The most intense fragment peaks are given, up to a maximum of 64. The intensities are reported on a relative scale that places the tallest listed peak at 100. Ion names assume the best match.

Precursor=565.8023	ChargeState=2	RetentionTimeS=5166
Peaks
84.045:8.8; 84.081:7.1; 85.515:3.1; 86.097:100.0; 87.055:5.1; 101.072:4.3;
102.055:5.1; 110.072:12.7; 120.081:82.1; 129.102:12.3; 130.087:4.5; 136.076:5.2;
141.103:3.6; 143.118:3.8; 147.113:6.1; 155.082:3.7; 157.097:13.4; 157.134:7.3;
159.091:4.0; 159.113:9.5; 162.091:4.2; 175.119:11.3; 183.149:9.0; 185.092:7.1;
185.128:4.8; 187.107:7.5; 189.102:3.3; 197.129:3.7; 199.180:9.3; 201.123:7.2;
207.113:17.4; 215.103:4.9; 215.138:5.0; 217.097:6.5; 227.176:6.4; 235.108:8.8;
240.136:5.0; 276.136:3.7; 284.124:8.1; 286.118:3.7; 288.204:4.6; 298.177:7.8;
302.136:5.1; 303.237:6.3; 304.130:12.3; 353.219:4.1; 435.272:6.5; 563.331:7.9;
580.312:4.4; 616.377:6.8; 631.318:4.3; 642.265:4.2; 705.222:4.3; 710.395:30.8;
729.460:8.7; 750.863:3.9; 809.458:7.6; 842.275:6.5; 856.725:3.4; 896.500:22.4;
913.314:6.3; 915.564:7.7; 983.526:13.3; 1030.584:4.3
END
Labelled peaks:
- 86.10: imm. L/I
- 120.08: imm. F
- 710.40: y5
- 896.50: y7
- 207.11: a2
- 983.53: y8
- 304.13: b3-18
- 175.12: y1
- 159.11: int(SV-28)
- 235.11: b2
- 84.05: imm. Q-17
- 563.33: y4
- 809.46: y6
- 187.11: int(SV)
- 435.27: y3
- 217.10: b2-18
- 288.20: y2
- 101.07: imm. Q
- 276.14: int(FQ)
Sequences that fit:
1. FSSVFQFLR, probability 0.99
PTMs: none
Formula: C55H79N13O13
Error: -1.8 ppm
Matched intensity: 58%
Backbone bonds with an ion: 8 of 8
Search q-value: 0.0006
Protein: 3-hydroxyisobutyrate dehydrogenase, mitochondrial (HIBADH, P31937)
Residues: 323-331
Organism: Homo sapiens
Measured neutral mass: 1129.590 Da
Termini: one end was not made by the enzyme
Stretches of unproven order: none

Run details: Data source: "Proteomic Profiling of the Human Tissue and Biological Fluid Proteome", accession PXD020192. In terms of species, the sample is from Homo sapiens. enzyme=trypsin. Instrument: Q Exactive HF (fragmentation by HCD).